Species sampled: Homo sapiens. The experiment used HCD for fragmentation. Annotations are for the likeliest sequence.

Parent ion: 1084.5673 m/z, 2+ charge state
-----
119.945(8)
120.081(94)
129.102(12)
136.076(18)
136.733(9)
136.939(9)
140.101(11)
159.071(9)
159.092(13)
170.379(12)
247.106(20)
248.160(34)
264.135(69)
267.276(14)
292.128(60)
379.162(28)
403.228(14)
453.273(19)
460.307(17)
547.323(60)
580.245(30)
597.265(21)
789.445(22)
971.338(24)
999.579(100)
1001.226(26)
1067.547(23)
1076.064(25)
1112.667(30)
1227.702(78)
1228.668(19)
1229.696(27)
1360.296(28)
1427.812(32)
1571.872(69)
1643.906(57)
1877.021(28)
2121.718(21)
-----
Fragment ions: {"120.08": "imm F", "129.10": "y1-18", "136.08": "imm Y", "159.09": "imm W", "248.16": "y2", "264.14": "a2", "292.13": "b2", "379.16": "b3", "453.27": "int. PLLE", "547.32": "y4", "580.25": "b5-17", "597.27": "b5", "789.45": "y6", "999.58": "y8", "1076.06": "prec-17^2+", "1112.67": "y9", "1227.70": "y10", "1427.81": "y12", "1571.87": "y14", "1877.02": "y17"}
Putative peptide: QYSFAGSSIDLPLLEWLTK
Posterior probability: 0.99
Molecular formula: C102H154N22O30; Error: -0.0 ppm; Explained intensity: 71%; Observed mass: 2167.120 Da; Order not fixed by the main ion series: Q1-Y2, F4-A5, G6-S7, S8-I9, P12-L13, L14-E15, W16-L17, T18-K19